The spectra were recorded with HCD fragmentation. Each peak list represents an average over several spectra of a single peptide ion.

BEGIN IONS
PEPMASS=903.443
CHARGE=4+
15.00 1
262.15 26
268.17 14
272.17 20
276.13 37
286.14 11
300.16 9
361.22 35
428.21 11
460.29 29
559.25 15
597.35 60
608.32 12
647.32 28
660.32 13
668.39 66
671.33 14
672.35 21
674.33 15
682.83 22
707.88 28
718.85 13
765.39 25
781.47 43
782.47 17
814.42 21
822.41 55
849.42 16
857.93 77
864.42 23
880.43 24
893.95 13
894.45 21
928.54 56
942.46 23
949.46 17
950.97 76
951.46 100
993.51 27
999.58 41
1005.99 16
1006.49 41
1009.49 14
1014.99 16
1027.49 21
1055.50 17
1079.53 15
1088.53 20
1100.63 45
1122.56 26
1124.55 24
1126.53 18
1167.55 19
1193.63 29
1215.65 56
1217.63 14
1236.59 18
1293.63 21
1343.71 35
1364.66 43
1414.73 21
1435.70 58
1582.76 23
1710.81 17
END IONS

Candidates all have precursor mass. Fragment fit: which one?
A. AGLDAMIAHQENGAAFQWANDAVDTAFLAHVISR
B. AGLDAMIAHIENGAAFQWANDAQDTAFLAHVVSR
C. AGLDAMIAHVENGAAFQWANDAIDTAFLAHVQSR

Candidate B.

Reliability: 0.99
Identified fragments:
ion	m/z
y2+	262.15
y3+	361.22
y4+	460.29
y5+	597.35
y6+	668.39
y7+	781.47
y8+	928.54
y9+	999.58
y10+	1100.63
y11+	1215.65
y11++	608.32
y12+	1343.71
y13+	1414.73
y13++	707.88
y14++	765.39
y15++	822.41
y16++	857.93
y17++	950.97
y18++	1014.99
y19++	1088.53
b5+	428.21
b6+	559.25
b7+	672.35
b9+	880.43
b10+	993.51
b11+	1122.56
b12+	1236.59
b13+	1293.63
b13++	647.32
b14+	1364.66
b14++	682.83
b15+	1435.70
b16+	1582.76
b17+	1710.81
y16-NH3++	849.42
y17-NH3++	942.46
y18-H2O++	1005.99
y18-NH3++	1006.49
y19-H2O++	1079.53
b14-NH3++	674.33
FQ internal	276.13
GLD internal	286.14
LDA internal	300.16
y7+ iso1	782.47
y17++ iso1	951.46